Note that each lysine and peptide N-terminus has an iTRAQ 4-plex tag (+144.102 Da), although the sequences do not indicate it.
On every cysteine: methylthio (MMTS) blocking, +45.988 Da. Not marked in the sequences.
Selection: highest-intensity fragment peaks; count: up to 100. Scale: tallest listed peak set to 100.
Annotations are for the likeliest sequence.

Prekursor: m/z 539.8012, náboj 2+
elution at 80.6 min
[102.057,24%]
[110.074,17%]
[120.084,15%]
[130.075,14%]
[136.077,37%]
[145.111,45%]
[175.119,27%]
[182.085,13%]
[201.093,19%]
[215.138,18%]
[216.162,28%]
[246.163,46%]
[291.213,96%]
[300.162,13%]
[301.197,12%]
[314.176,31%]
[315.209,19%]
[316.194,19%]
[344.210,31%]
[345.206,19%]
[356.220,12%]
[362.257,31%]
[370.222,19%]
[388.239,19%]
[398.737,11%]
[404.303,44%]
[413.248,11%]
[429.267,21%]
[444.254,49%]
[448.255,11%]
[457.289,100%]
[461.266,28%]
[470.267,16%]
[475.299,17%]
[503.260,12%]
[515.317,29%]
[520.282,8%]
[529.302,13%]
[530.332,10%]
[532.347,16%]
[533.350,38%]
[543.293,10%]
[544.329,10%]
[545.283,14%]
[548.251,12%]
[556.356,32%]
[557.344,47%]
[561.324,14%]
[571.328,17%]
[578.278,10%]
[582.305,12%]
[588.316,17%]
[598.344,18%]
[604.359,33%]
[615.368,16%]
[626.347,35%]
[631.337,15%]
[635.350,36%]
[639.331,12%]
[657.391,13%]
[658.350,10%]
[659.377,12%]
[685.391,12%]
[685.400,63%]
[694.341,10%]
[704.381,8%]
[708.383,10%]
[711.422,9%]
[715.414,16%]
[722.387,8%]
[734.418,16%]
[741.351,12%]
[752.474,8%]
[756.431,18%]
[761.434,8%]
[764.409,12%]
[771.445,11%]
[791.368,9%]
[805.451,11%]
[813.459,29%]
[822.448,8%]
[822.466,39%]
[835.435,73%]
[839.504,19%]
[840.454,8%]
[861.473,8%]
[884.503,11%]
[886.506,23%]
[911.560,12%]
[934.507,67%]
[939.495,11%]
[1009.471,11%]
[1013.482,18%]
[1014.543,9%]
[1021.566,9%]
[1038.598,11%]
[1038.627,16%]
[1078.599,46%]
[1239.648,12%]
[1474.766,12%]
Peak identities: 175.119 [y1 +R], 635.350 [y5], 764.409 [y6 +E], 835.435 [y7 +A], 315.209 [b2 +VA], 444.254 [b3 +E], 557.344 [b4 +L], 1078.599 [precursor], 120.084 [Imm-F], 145.111 [tag ion]
Proposed peptides:
#1 VAELFEAR - probable
PTMs: only the fixed ones | Formula: C46[13C]3H79N12[15N]O14 | Explained intensity: 17% | Bond coverage: 5 of 7 | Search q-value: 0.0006 | From protein: DNA-directed RNA polymerase subunit beta' (rpoC, A0A179B8W5) | Organism: Acidithiobacillus ferrooxidans | Observed mass: 1077.588 Da | Order taken from the database: F5-A7

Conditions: Sampled organism(s): Acidithiobacillus ferrooxidans ATCC 53993. Experimental condition: strain: ATCC 53993; material: cells; itraq mix: control (114), adapted to 100 mM CdSO4 (115), 60 min shock in 75 mM CdSO4 (116). Proteins were proteolysed with trypsin. Instrument of acquisition: TripleTOF 5600.